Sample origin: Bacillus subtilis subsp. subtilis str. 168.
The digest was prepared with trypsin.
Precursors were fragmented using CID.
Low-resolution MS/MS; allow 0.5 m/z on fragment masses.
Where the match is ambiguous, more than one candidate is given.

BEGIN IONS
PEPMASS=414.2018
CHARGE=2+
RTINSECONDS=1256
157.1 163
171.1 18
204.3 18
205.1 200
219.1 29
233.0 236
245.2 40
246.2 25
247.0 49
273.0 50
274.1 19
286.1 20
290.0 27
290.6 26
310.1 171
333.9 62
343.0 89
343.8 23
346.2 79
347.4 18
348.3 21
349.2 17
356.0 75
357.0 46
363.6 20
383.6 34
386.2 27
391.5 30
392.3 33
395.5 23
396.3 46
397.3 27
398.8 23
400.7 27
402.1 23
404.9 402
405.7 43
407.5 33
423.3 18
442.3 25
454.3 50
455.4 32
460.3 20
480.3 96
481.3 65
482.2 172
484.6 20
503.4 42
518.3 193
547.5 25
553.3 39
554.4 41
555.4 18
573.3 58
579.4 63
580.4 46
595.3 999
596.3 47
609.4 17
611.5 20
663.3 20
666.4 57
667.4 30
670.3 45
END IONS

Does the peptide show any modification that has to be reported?
No, there is none to report.

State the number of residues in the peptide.
Its length is 7 residues.

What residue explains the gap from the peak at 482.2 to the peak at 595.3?
The two peaks differ by 113.1; this matches leucine or isoleucine (L/I), residue mass 113.1.

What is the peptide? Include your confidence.
TMLGDYK
Confidence in the match: probable, 90%

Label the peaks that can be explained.
- 595.3: y5
- 404.9: parent-H2O²⁺
- 233.0: b2
- 205.1: a2
- 518.3: b5
- 482.2: y4
- 310.1: y2
- 346.2: b3
- 596.3: y5 iso1
- 663.3: b6-H2O

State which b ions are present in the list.
b2, b3 and b5.

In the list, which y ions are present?
y2, y4 and y5.